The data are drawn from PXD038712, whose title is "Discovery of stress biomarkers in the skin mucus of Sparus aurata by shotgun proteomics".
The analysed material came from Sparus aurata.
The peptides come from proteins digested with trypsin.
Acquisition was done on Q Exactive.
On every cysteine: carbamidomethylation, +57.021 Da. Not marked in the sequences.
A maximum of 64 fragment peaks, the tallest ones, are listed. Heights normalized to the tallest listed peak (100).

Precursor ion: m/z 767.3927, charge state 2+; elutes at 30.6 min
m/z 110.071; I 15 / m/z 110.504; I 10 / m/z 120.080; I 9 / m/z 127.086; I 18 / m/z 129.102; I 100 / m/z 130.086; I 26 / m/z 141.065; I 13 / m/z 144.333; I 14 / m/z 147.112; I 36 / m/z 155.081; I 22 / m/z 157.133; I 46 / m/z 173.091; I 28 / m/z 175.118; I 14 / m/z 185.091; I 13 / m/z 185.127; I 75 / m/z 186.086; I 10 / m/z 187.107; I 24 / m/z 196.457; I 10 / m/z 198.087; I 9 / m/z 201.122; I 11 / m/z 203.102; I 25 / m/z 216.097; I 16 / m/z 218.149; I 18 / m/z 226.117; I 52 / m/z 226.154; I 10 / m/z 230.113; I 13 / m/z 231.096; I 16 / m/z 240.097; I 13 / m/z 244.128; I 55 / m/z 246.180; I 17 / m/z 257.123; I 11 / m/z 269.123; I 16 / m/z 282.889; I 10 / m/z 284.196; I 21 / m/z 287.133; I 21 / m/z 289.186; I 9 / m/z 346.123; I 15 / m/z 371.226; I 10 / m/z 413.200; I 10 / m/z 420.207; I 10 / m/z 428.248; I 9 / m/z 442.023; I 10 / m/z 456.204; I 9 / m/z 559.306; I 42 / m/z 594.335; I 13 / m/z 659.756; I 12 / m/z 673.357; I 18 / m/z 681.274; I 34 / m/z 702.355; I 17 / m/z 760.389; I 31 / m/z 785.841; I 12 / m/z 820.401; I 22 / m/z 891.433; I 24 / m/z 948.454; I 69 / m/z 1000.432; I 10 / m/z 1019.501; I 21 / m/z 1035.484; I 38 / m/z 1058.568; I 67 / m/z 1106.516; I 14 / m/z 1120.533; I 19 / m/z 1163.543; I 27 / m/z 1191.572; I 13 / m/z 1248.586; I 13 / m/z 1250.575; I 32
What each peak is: y1 +K at 147.11, y2 +A at 218.15, y3 +A at 289.19, y7 at 673.36, y8 +S at 760.39, y9 +M at 891.43, y10 +G at 948.45, y11 +S at 1035.48, y12 +A at 1106.52, y13 +G at 1163.54, y14 +S at 1250.58, b2 +AI at 185.13, b3 +V at 284.20, b4 +S at 371.23, b5 +G at 428.25, y1-H2O at 129.10, y1-NH3 at 130.09, y2-NH3 at 201.12, a2 at 157.13, internal SGA-H2O at 198.09, internal SGA at 216.10, internal VSG-H2O at 226.12, internal VSG at 244.13
First choice: AIVSGASGMSGQQAAAK
Confidence: fairly confident, 90%
Alternatives: none
PTMs: none | Chemical formula: C62H108N20O23S | Monoisotopic mass: 1532.7617 Da | Error: +6.0 ppm | Bonds covered: 12 of 16 | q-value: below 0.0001 | Protein match: YEATS domain-containing protein 2 (yeats2, A0A671Y4K0) | Location: 654-670 | Observed mass: 1532.771 Da | Residues whose order the peaks leave open: A1-I2, G11-A14